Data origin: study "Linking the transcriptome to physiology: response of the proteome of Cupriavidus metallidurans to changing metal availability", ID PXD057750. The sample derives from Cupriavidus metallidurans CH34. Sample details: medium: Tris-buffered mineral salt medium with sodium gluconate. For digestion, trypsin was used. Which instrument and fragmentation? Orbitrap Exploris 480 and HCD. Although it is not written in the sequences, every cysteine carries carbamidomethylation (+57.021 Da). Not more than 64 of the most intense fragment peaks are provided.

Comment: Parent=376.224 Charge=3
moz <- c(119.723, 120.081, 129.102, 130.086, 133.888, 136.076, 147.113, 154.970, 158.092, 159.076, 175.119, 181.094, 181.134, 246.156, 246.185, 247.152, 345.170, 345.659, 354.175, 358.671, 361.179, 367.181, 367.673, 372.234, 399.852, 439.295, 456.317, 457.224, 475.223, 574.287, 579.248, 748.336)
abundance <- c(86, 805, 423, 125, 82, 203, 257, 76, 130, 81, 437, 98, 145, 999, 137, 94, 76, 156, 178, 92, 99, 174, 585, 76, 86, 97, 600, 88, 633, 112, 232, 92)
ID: KLTLPVGGN(deam)AR
Conf.: high, 99%
Mods: deamidation on N9; Intensity explained: 42%; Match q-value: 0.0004; Source protein: L,D-carboxypeptidase A (ldcA, Q1LN19); Location: 278-288; Residues whose order the peaks leave open: K1-L4
What each peak is:
158.092	y1-NH3
175.119	y1
181.094	y3²⁺
246.156	y2
361.179	y3
439.295	b4-NH3
456.317	b4
475.223	y5
574.287	y6